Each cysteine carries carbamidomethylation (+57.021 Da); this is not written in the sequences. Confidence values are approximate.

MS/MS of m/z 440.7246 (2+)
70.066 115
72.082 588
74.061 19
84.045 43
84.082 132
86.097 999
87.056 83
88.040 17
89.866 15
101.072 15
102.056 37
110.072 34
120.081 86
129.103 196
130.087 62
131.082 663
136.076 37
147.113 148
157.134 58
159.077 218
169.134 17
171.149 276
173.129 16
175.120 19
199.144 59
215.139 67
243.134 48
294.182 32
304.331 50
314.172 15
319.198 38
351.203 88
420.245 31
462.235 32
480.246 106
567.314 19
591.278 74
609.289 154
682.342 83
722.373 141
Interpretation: SAIEEGFK - almost certain, 99%
PTMs: none
Formula: C39H61N9O14
Theoretical neutral mass: 879.4338 Da
Explained intensity: 68%
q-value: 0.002
Observed mass: 879.435 Da
What each peak is: y1 = 147.113 | y2 = 294.182 | y3 = 351.203 | y4 = 480.246 | y5 = 609.289 | y6 = 722.373 | b2 = 159.077 | y1-H2O = 129.103 | y1-NH3 = 130.087 | y4-H2O = 462.235 | y5-H2O = 591.278 | a2 = 131.082 | internal IE-CO = 215.139 | internal IE = 243.134 | internal AIE = 314.172 | immonium E-H2O = 84.045 | immonium K-NH3 = 84.082 | immonium L/I = 86.097 | immonium E = 102.056 | immonium F = 120.081

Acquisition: Digest: trypsin. The instrument was Q Exactive.